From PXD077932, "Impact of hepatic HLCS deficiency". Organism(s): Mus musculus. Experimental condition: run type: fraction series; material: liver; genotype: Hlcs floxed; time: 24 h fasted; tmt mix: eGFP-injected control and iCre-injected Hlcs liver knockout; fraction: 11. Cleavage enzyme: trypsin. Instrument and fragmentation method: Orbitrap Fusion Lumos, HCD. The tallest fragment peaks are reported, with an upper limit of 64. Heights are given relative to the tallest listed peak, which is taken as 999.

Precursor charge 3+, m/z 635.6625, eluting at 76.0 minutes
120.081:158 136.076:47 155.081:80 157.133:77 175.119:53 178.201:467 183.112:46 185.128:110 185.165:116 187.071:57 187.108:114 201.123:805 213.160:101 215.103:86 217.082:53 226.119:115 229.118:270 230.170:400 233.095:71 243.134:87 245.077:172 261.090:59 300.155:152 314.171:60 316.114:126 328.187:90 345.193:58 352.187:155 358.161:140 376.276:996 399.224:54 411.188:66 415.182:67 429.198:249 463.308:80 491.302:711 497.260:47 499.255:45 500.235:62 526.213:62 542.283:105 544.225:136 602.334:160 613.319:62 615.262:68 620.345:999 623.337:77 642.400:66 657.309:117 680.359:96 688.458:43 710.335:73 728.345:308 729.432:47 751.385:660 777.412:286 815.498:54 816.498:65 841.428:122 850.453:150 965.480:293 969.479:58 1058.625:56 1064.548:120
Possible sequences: {"DLADELALVDVMEDK(+229.16)": "99%"}
Modifications: a TMT 6/10/11-plex tag on K15
Error: +0.3 ppm
Matched intensity: 77%
Bond coverage: 13 of 14
Source protein: L-lactate dehydrogenase A chain (Ldha, P06151)
Neutral mass: 1903.966 Da
Order not fixed by the main ion series: D1-L2
Matched peaks:
620.35 y3
376.28 y1
201.12 a2
491.30 y2
751.39 y4
230.17 whole tag
728.35 b7
965.48 y6
229.12 b2
429.20 internal-LADE
245.08 internal-DE
602.33 y3-H2O
300.16 b3
850.45 y5
358.16 internal-DEL
544.23 b5
316.11 internal-ADE
841.43 b8
1064.55 y7
657.31 b6
185.17 internal-LV-CO
187.11 internal-VD-CO
185.13 internal-LA
213.16 internal-LV
328.19 internal-LVD
243.13 internal-EL
215.10 internal-VD
157.13 internal-LA-CO
710.34 b7-H2O
233.10 internal-ME-CO
415.18 b4
526.21 b5-H2O
314.17 internal-ELA
261.09 internal-ME
187.07 internal-AD
399.22 internal-ALVD
217.08 internal-DE-CO